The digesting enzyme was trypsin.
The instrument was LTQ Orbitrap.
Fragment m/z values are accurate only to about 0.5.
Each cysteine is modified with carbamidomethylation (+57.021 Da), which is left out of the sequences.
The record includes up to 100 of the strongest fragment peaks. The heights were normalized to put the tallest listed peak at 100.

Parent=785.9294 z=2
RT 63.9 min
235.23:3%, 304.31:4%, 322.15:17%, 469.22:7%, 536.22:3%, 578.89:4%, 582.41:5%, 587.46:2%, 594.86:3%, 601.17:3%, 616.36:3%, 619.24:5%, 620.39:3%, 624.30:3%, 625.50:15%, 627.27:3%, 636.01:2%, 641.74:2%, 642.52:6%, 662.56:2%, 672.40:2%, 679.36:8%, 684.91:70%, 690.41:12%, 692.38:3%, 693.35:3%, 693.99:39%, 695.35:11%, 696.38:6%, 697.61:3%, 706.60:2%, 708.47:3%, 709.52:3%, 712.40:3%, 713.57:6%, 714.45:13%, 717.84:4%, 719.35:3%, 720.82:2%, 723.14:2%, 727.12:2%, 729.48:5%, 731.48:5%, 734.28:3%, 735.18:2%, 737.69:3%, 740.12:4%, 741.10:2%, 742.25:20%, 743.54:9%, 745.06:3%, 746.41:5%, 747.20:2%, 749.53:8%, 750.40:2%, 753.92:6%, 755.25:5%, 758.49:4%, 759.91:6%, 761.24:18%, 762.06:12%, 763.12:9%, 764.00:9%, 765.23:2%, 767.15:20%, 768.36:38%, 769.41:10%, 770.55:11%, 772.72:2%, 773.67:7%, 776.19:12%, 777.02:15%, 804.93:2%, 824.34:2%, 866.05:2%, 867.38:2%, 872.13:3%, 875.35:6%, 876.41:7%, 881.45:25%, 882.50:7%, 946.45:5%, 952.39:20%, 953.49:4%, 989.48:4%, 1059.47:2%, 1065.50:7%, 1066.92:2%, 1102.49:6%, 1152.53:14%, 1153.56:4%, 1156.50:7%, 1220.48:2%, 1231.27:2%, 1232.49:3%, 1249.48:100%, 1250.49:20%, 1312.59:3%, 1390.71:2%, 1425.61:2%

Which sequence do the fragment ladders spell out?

The 2+ precursor at m/z 785.9294 corresponds to a neutral mass of 1569.844 Da.

y series | from C-terminus | start H2O + H+ (19.018):
y ion 469.22: +450.20 = a gap (residues unknown)
y ion 582.41: +113.19 = L/I
y ion 695.35: +112.94 = L/I
y ion 824.34: +128.99 = E
y ion 881.45: +57.11 = G
y ion 952.39: +70.94 = A
y ion 1065.50: +113.11 = L/I
y ion 1152.53: +87.03 = S
y ion 1249.48: +96.95 = P
Last y -> MH+ (whole peptide): 321.37 = a gap (residues unknown)

Series: b; read from: N-terminus; start: a proton (1.007):
b ion 322.15: +321.14 = a gap (residues unknown)
b ion 619.24: +297.09 = possibly C(+57.02) + H
b ion 690.41: +71.17 = A
b ion 876.41: +186.00 = possibly W, or A + D, or E + G, or S + V
b ion 989.48: +113.07 = L/I
b ion 1102.49: +113.01 = L/I
b ion 1390.71: +288.22 = possibly C(+57.02) + K/Q
Interval from the last b ion to the full peptide (MH+ less H2O): 162.13 = a gap (residues unknown)

Reading, N- to C-terminus: <gap 321.14>PSLAGELL<gap 288.22><gap 162.13> (unresolved stretches are given as masses). Read L as L or I.

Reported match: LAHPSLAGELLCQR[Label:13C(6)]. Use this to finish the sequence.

LAH accounts for the 321.14 gap (calc. 321.180).
C[Carbamidomethyl]Q accounts for the 288.22 gap (calc. 288.089).
R[Label:13C(6)] accounts for the 162.13 gap (calc. 162.121).
Calculated mass 1569.839 Da; observed 1569.844 Da.

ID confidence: near certain, 99%
Labelled peaks: b3 322.15 | y3 469.22 | y4 582.41 | b6 619.24 | y11^2 625.50 | b7-H2O 672.40 | y12-H2O^2 684.91 | b7 690.41 | y12^2 693.99 | y5 695.35 | y5 M+1 696.38 | a8 719.35 | prec-H2O^2 777.02 | y6 824.34 | b9 876.41 | y7 881.45 | y7 M+1 882.50 | y8 952.39 | y8 M+1 953.49 | b10 989.48 | y9 1065.50 | b11 1102.49 | y10 1152.53 | y10 M+1 1153.56 | y11 1249.48 | y11 M+1 1250.49 | b13 1390.71